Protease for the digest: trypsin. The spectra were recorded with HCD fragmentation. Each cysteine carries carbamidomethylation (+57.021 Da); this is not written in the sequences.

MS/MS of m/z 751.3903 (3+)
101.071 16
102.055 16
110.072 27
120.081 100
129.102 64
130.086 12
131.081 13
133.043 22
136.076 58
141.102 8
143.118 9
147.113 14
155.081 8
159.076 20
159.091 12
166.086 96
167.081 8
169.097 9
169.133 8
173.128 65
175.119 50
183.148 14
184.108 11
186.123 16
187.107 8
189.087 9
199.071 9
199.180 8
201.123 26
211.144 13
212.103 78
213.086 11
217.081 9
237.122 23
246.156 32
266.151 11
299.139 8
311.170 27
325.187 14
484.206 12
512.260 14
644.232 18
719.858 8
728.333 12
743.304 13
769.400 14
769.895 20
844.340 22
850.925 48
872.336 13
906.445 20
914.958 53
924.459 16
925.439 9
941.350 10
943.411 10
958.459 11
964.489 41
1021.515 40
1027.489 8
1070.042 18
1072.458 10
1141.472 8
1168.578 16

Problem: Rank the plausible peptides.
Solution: IPNVQYVNRPFPVSEHEAR
Conf.: 0.99

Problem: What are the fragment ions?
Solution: 101.071 [imm. Q], 102.055 [imm. E], 110.072 [imm. H], 120.081 [imm. F], 136.076 [imm. Y], 169.097 [int(VS-H2O)], 175.119 [y1], 183.148 [a2], 184.108 [int(PN-CO)], 187.107 [int(VS)], 189.087 [int(SE-CO)], 199.071 [int(SE-H2O)], 211.144 [b2], 212.103 [int(PN)], 217.081 [int(SE)], 246.156 [y2], 311.170 [int(PNV)], 325.187 [b3], 512.260 [y4], 719.858 [y12 2+], 728.333 [y6], 769.400 [y13 2+], 769.895 [y13 2+ iso1], 850.925 [y14 2+], 906.445 [y8-H2O], 914.958 [y15 2+], 924.459 [y8], 964.489 [y16 2+], 1021.515 [y17 2+], 1070.042 [y18 2+], 1168.578 [y10]

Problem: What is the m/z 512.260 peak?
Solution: Peak m/z 512.260 -> y4: the last 4 residues (HEAR), charge 1+.